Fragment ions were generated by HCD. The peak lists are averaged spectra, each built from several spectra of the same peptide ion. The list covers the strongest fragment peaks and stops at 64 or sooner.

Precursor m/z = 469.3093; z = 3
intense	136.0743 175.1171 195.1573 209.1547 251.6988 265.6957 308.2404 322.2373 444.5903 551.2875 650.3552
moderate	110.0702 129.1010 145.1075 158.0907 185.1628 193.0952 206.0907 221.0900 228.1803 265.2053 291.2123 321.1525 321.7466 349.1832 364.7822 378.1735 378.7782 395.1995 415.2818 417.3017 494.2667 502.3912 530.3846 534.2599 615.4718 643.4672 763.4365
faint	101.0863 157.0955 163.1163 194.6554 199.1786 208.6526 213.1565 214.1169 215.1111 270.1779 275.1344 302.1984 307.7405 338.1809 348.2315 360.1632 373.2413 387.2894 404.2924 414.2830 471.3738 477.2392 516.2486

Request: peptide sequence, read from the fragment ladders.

The precursor ion at m/z 469.3093 carries charge 3+, so its neutral mass is 1404.906 Da.

y series, C-terminal end first, starting from the mass of water plus a proton (19.018):
y1 175.1171: +156.0993 = R
y2 338.1809: +163.0638 = Y
y3 395.1995: +57.0186 = G
y4 494.2667: +99.0672 = V
y5 551.2875: +57.0208 = G
y6 650.3552: +99.0677 = V
y7 763.4365: +113.0813 = L/I
Gap between the last y ion and the whole peptide (MH+): 642.48 = unidentified residues

b series from the N-terminal end, starting value H+ (1.007):
b1 417.3017: +416.2944 = K(+144.10) with the terminal +144.10
b2 530.3846: +113.0829 = L/I
b3 643.4672: +113.0826 = L/I

The peptide matched here is [iTRAQ4plex]-K[iTRAQ4plex]LILVGVGYR; its mass is calculated as 1404.906 Da. The steps do not tell L from I, so the letters chosen there are not shown by the ladders.

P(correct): 99%
Explained peaks:
VG-CO internal	129.1010
immonium Y	136.0743
intact tag	145.1075
VG internal	157.0955
y1-NH3+	158.0907
y1+	175.1171
LV-CO internal	185.1628
GY-CO internal	193.0952
b1++	209.1547
LV internal	213.1565
GVG internal	214.1169
GY internal	221.0900
b2++	265.6957
LVG internal	270.1779
y2-NH3+	321.1525
b3++	322.2373
y2+	338.1809
y3-NH3+	378.1735
b4++	378.7782
y3+	395.1995
b1+	417.3017
y4-NH3+	477.2392
y4+	494.2667
a2+	502.3912
b2+	530.3846
y5-NH3+	534.2599
y5+	551.2875
a3+	615.4718
b3+	643.4672
y6+	650.3552
y7+	763.4365